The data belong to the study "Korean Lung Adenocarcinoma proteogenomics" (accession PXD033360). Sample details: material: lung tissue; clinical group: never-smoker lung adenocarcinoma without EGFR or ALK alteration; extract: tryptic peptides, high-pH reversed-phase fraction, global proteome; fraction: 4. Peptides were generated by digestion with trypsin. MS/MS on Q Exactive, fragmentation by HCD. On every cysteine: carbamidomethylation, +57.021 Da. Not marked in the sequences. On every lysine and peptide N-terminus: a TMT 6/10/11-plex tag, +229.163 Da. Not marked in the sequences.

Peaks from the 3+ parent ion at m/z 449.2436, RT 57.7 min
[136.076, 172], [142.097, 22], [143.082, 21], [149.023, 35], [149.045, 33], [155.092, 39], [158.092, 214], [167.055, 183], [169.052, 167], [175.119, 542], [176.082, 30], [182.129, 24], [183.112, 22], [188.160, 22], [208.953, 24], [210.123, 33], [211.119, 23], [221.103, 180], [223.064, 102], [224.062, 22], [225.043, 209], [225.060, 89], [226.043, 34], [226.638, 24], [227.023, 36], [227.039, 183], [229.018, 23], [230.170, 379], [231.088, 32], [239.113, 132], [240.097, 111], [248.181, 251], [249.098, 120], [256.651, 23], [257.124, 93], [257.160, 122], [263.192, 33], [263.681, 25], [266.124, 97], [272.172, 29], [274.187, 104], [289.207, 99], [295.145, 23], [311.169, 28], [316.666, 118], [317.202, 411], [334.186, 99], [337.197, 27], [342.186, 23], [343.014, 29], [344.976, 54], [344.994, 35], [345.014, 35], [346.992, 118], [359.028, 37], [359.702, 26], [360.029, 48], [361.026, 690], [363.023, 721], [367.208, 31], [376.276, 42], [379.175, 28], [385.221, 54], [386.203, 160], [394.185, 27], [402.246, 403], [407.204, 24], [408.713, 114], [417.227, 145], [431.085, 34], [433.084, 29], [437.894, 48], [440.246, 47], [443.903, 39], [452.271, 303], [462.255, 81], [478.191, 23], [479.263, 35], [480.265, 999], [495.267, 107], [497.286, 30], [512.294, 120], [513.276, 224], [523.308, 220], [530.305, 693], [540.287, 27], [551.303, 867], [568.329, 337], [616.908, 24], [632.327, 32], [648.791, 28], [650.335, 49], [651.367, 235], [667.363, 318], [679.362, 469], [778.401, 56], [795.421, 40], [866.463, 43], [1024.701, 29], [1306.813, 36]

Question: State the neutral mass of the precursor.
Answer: 1344.709 Da, the result of (m/z minus 1.00728) times 3.

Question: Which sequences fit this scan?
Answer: SYAQHQQVR
Confidence: high

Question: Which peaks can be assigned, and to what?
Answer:
y1: 175.119
y2: 274.187
y3: 402.246
y4: 530.305
y5: 667.363
y5^2: 334.186
y6: 795.421
y7: 866.463
b1: 317.202
b2: 480.265
b3: 551.303
b4: 679.362
b5^2: 408.713
y1-NH3: 158.092
y2-NH3: 257.160
y3-NH3: 385.221
y4-H2O: 512.294
y4-NH3: 513.276
y5-NH3: 650.335
y6-NH3: 778.401
b2-H2O: 462.255
a1: 289.207
a2: 452.271
a3: 523.308
a4: 651.367
int. QQ: 257.124
int. QH: 266.124
int. QHQ: 394.185
immonium Y: 136.076
whole tag: 230.170

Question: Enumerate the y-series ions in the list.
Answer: y1, y2, y3, y4, y5, y6 and y7.

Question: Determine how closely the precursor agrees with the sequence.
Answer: Since the calculated m/z is 449.2440, the error works out to -0.9 ppm.

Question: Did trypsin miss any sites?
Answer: There are none.

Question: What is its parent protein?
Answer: Small ribosomal subunit protein eS1 (RPS3A, P61247), residues 154 to 162.